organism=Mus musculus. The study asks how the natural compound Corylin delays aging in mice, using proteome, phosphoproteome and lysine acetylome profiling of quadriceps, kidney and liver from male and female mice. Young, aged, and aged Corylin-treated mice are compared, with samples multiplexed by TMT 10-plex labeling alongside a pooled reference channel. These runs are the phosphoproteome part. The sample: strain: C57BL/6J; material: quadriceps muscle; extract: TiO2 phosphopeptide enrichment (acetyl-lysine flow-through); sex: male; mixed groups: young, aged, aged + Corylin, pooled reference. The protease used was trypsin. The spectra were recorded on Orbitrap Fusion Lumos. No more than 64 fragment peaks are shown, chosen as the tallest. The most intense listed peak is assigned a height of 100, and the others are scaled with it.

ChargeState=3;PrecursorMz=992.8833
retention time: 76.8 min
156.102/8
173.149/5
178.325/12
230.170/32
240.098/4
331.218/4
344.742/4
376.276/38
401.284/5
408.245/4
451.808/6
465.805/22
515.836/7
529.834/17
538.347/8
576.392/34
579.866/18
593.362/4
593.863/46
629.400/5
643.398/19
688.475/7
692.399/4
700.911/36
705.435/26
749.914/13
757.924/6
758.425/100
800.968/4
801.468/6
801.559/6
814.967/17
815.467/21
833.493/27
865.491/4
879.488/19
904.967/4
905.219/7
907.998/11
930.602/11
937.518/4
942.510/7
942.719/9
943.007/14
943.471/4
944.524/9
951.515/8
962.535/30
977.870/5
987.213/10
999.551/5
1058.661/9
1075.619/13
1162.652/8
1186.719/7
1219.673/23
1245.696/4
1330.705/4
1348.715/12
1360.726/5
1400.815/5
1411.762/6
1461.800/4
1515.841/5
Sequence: [TMT6plex]-TK[TMT6plex]LEQQVDDLEGSLEQEK[Lactyl]K[TMT6plex]
Est. probability: 75%
Runners-up: -
Matched peaks:
m/z 758.425: b9^2+
m/z 593.863: b6^2+
m/z 376.276: y1
m/z 700.911: b8^2+
m/z 576.392: y2
m/z 230.170: cleaved tag
m/z 962.535: y5
m/z 833.493: y4
m/z 705.435: y3
m/z 1219.673: y8
m/z 465.805: b4^2+
m/z 815.467: b10^2+ iso1
m/z 643.398: b7^2+
m/z 879.488: b11^2+
m/z 814.967: b10^2+
m/z 529.834: b5^2+
m/z 943.007: b13-17^2+
m/z 1075.619: y6
m/z 749.914: b9-17^2+
m/z 1348.715: y9
m/z 930.602: b4
m/z 907.998: b12^2+
m/z 987.213: p-17^3+
m/z 944.524: y5-18
m/z 1058.661: b5
m/z 1162.652: y7
m/z 951.515: b13^2+
m/z 1186.719: b6
m/z 942.510: b13-18^2+
m/z 688.475: b2
m/z 801.559: b3
m/z 1515.841: b9
m/z 401.284: b3^2+
m/z 1400.815: b8
m/z 999.551: b14-17^2+
m/z 692.399: b8-17^2+
m/z 331.218: b1
m/z 1461.800: y10
m/z 344.742: b2^2+
m/z 408.245: y4-18^2+
m/z 1330.705: y9-18